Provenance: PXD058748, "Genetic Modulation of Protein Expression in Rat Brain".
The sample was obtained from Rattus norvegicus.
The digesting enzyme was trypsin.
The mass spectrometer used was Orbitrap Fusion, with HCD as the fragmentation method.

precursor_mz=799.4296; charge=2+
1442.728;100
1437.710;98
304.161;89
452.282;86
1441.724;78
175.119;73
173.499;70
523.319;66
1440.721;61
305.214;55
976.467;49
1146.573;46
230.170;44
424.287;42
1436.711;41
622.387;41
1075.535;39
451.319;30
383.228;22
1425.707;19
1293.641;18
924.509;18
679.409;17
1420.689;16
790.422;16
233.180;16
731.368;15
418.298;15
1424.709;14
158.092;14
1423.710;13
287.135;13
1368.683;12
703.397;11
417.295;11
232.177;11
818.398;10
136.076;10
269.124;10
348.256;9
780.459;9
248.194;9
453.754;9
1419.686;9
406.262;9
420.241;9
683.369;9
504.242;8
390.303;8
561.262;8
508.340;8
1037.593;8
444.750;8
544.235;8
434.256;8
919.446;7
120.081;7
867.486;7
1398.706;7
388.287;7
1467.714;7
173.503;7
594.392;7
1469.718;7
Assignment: (+304.21)-FAVGTSGLGAEER
How sure: 99%
Modifications: a TMTpro tag on the N-terminus; Error: +0.9 ppm; Cleavages seen: 11 of 12; Species: Rattus norvegicus; Neutral mass: 1596.845 Da
Annotated peaks:
1442.728;100 [?]
1437.710;98 [?]
304.161;89 [y2]
452.282;86 [b1]
1441.724;78 [?]
175.119;73 [y1]
173.499;70 [?]
523.319;66 [b2]
1440.721;61 [?]
305.214;55 [intact tag]
976.467;49 [y10]
1146.573;46 [y12]
230.170;44 [?]
424.287;42 [a1]
1436.711;41 [?]
622.387;41 [b3]
1075.535;39 [y11]
451.319;30 [?]
383.228;22 [?]
1425.707;19 [?]
1293.641;18 [?]
924.509;18 [b7]
679.409;17 [b4]
1420.689;16 [?]
790.422;16 [precursor-H2O^2]
233.180;16 [?]
731.368;15 [y7]
418.298;15 [?]
1424.709;14 [?]
158.092;14 [y1-NH3]
1423.710;13 [?]
287.135;13 [y2-NH3]
1368.683;12 [?]
703.397;11 [?]
417.295;11 [?]
232.177;11 [?]
818.398;10 [y8]
136.076;10 [?]
269.124;10 [?]
348.256;9 [?]
780.459;9 [b5]
248.194;9 [?]
453.754;9 [?]
1419.686;9 [?]
406.262;9 [?]
420.241;9 [?]
683.369;9 [?]
504.242;8 [y4]
390.303;8 [?]
561.262;8 [y5]
508.340;8 [?]
1037.593;8 [b8]
444.750;8 [?]
544.235;8 [y5-NH3]
434.256;8 [?]
919.446;7 [y9]
120.081;7 [imm. F]
867.486;7 [b6]
1398.706;7 [?]
388.287;7 [?]
1467.714;7 [?]
173.503;7 [?]
594.392;7 [a3]
1469.718;7 [?]